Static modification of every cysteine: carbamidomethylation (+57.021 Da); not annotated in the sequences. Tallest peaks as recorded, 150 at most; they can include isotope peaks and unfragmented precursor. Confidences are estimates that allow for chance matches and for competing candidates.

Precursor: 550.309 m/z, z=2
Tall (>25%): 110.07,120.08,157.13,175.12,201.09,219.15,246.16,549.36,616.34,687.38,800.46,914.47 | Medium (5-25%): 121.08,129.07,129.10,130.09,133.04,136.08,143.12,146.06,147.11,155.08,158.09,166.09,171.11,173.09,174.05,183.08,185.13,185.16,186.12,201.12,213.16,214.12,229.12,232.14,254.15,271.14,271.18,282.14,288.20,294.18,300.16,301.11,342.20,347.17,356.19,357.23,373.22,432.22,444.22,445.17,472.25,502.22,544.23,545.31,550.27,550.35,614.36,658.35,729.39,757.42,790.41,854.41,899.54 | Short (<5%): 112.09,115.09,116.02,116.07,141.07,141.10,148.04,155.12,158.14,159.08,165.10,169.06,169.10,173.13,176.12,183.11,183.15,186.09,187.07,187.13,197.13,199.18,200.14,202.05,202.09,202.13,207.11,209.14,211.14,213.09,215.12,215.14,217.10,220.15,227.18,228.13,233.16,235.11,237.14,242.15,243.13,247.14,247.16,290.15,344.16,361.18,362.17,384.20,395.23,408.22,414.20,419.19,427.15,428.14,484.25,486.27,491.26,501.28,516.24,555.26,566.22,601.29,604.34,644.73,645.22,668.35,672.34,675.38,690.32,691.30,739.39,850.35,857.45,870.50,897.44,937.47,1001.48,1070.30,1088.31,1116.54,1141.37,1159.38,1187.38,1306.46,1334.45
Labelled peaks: 175.12 (y1), 246.16 (y2), 361.18 (y3), 432.22 (y4), 616.34 (y6), 687.38 (y7), 800.46 (y8), 899.54 (y9), 201.09 (b2), 300.16 (b3), 158.09 (y1-NH3), 344.16 (y3-NH3), 183.08 (b2-H2O), 282.14 (b3-H2O), 395.23 (b4-H2O), 173.09 (a2), 112.09 (imm(R-NH3)), 176.12 (y1 isotope), 202.09 (b2 isotope), 247.16 (y2 isotope)
Possible peptides:
* EAVLAALADAR (confidence 99%)
Modified residues: none; Formula: C47H82N14O16; Backbone bonds with an ion: 8 of 10; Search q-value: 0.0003; Residues the ladder does not order: E1-A2, A6-L7

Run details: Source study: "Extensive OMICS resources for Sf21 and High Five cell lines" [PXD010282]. The study covers Spodoptera frugiperda and Trichoplusia ni. The sample: strain: Sf21; material: cells; extract: tryptic peptides, high pH reversed-phase prefractionated; method: MaxQuant Andromeda peak list, HCD FTMS. The digest was prepared with trypsin. Charge deconvolution was applied to those fragments whose charge was readable.